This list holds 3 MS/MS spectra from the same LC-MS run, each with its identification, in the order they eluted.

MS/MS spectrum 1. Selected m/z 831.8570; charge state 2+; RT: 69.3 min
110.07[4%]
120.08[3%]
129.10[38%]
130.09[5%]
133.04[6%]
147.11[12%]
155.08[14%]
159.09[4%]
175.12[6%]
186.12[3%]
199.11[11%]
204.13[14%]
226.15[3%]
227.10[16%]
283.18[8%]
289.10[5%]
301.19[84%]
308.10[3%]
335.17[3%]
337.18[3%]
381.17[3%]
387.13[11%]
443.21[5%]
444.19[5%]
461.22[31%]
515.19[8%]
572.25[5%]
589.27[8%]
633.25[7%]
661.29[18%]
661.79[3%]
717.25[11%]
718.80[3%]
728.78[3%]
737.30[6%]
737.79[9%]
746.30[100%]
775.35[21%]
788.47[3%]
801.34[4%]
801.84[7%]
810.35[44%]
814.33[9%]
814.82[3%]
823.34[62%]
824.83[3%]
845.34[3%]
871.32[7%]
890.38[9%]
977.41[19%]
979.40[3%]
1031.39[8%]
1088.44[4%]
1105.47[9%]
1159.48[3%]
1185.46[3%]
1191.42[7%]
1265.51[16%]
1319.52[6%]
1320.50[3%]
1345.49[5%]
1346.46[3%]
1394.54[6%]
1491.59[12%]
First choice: [+43.0058]-KPEC[+57.0215]QSDWQC[+57.0215]PGK
Reliability: 0.99
Identified fragments: y1-H2O 129.10 | y1-NH3 130.09 | imm. C(cam) 133.04 | y1 147.11 | PG internal 155.08 | imm. W 159.09 | y2-H2O 186.12 | PE-CO internal 199.11 | y2 204.13 | PE internal 227.10 | y3-H2O 283.18 | C[+57.0215]Q internal 289.10 | y3 301.19 | b3-NH3 381.17 | PEC[+57.0215] internal 387.13 | y4-H2O 443.21 | y4-NH3 444.19 | y4 461.22 | PEC[+57.0215]Q internal 515.19 | y5-NH3 572.25 | y5 589.27 | y10 2+ 633.25 | PEC[+57.0215]QSD internal 717.25 | y12-H2O 2+ 737.30 | y12-NH3 2+ 737.79 | y12 2+ 746.30 | y6 775.35 | precursor-NH3 2+ 823.34 | b7-NH3 871.32 | y7 890.38 | y8 977.41 | y9-NH3 1088.44 | y9 1105.47 | b9-NH3 1185.46 | y10 1265.51 | b10-NH3 1345.49 | y11 1394.54 | y12 1491.59

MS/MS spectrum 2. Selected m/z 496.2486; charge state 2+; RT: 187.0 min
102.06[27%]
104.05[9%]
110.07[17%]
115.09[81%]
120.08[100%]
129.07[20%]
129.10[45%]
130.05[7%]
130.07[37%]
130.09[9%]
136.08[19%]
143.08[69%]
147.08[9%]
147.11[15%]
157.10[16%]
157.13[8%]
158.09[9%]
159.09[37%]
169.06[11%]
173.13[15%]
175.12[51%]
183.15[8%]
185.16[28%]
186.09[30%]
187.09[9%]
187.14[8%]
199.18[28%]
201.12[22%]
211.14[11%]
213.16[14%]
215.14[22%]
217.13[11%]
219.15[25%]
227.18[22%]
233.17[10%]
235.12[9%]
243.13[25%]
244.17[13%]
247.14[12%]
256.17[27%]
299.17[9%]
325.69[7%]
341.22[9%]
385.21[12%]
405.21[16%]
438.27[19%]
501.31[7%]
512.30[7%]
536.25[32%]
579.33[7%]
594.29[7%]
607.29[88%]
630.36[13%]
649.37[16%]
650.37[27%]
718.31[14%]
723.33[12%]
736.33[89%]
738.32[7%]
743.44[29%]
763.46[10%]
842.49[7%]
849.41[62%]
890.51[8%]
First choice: [+43.0058]-VLEAMTER
Reliability: 0.99
Identified fragments: imm. E 102.06 | imm. M 104.05 | a1 115.09 | b1 143.08 | y1-NH3 158.09 | y1 175.12 | b2 256.17 | b3 385.21 | y3 405.21 | y4 536.25 | y5 607.29 | y6-H2O 718.31 | y6 736.33 | y7 849.41

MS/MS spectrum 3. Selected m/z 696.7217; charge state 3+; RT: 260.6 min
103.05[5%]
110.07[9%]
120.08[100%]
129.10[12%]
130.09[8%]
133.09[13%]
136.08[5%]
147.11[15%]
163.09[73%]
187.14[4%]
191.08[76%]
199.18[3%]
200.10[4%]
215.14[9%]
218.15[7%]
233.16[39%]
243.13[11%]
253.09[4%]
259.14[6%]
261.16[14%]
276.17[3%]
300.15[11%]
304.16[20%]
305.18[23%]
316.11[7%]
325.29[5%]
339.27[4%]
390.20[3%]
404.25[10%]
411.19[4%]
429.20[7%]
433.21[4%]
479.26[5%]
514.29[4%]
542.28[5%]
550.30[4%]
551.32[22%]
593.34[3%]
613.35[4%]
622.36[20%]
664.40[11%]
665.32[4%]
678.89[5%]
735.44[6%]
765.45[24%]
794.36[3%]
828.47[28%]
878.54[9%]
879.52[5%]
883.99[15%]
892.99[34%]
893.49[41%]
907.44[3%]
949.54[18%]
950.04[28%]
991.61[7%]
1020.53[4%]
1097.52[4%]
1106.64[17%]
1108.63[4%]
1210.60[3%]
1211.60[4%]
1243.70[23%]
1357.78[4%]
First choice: [+43.0058]-FLEGELIHDLLTIFVSAK
Reliability: 0.99
Identified fragments: imm. H 110.07 | imm. F 120.08 | y1-H2O 129.10 | y1-NH3 130.09 | y1 147.11 | a1 163.09 | LT-CO internal 187.14 | b1 191.08 | LT internal 215.14 | y2 218.15 | IF-CO internal 233.16 | LE internal 243.13 | HD internal 253.09 | IF internal 261.16 | a2 276.17 | LEG internal 300.15 | b2 304.16 | y3 305.18 | EGE internal 316.11 | y4 404.25 | LEGE internal 429.20 | b3 433.21 | LIHD internal 479.26 | y5 551.32 | y11-H2O 2+ 613.35 | y11 2+ 622.36 | y6 664.40 | y12 2+ 678.89 | y13 2+ 735.44 | y7 765.45 | y15 2+ 828.47 | y8 878.54 | y16-H2O 2+ 883.99 | y16 2+ 892.99 | y16 2+ M+1 893.49 | y17 2+ 949.54 | y17 2+ M+1 950.04 | y9 991.61 | b9 1097.52 | y10 1106.64 | b10 1210.60 | b10 M+1 1211.60 | y11 1243.70

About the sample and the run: The sample comes from Homo sapiens. The sample: material: cell line; strain: KURAMOCHI. Cleavage enzyme: trypsin. Fragment ions were generated by HCD.